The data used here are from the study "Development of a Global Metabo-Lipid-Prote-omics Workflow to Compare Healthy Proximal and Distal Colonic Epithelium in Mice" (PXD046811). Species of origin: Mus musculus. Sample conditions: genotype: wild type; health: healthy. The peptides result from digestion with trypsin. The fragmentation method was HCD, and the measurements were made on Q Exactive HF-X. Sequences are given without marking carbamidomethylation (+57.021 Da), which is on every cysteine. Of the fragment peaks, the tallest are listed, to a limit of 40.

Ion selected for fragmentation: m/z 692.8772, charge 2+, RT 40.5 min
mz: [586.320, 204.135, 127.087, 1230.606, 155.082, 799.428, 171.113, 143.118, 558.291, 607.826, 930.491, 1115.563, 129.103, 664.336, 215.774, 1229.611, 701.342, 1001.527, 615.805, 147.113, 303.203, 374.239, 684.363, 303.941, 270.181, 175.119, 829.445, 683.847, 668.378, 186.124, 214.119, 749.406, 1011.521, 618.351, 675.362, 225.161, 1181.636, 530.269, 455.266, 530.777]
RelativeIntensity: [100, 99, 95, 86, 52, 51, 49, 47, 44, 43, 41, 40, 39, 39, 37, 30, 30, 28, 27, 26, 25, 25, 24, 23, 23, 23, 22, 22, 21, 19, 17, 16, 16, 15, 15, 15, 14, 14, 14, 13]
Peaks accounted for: 147.113 = y1 | 204.135 = y2 | 303.203 = y3 | 374.239 = y4 | 586.320 = y6 | 701.342 = y7 | 829.445 = y8 | 930.491 = y9 | 1001.527 = y10 | 1115.563 = y11 | 558.291 = y11²⁺ | 607.826 = y12²⁺ | 171.113 = b2 | 270.181 = b3 | 455.266 = b5 | 799.428 = b8 | 1011.521 = b10 | 1181.636 = b12 | 129.103 = y1-H2O | 186.124 = y2-H2O | 143.118 = a2 | 684.363 = precursor-NH3²⁺ | 214.119 = int. VN
What it could be:
  GIVNATKDPDAVGK [0.99]
PTMs: none
Chemical formula: C59H101N17O21
Theoretical neutral mass: 1383.7358 Da
Precursor mass error: +2.9 ppm
Matched intensity: 61%
Bond coverage: 11 of 13